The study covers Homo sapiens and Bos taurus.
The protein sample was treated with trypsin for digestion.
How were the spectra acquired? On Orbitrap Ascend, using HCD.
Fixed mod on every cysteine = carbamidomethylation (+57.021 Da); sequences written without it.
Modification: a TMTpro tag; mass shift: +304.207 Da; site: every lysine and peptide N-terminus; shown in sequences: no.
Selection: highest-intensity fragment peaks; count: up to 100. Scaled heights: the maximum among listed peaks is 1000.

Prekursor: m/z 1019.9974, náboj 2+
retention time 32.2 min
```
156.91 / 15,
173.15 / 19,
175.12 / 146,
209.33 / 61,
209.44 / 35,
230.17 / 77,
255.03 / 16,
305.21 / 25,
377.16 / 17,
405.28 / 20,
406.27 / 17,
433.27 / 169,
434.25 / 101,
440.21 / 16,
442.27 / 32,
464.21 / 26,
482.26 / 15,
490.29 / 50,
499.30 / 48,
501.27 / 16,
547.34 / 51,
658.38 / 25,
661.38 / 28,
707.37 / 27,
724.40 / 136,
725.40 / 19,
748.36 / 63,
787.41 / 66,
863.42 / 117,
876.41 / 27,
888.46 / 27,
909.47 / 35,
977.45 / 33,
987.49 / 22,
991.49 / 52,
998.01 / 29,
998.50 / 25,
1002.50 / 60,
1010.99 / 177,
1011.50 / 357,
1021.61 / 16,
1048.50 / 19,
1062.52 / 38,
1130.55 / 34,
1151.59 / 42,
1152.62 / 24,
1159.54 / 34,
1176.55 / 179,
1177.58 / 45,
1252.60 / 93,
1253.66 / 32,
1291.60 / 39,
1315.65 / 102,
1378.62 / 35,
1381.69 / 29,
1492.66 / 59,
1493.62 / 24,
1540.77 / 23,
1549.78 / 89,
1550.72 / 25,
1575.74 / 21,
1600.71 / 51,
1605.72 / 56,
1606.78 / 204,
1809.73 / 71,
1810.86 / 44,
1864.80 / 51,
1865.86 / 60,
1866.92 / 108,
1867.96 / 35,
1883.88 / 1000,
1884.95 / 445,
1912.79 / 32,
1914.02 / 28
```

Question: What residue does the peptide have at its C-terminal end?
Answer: Arginine (R)

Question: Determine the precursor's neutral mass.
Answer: The m/z less the proton mass (1.00728), all multiplied by 2, is 2037.980 Da.

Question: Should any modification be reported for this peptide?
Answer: The answer is no.

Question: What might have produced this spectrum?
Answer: {"EINSDQATQGNISSDR": 0.99}

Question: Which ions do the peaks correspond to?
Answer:
175.12  y1
305.21  cleaved tag
406.27  a1
434.25  b1
464.21  y4
547.34  b2
661.38  b3
748.36  y7
876.41  y8
977.45  y9
991.49  b6
1010.99  prec-H2O^2
1011.50  prec-NH3^2
1048.50  y10
1159.54  y11-NH3
1176.55  y11
1291.60  y12
1378.62  y13
1492.66  y14
1605.72  y15
Probable co-eluting peptide: QGPAETGGQGQPQGPGLR [z=2] - b2 490.29, y5 499.30, b4 658.38, y7 724.40, y12 1151.59, b11 1315.65, y17 1606.78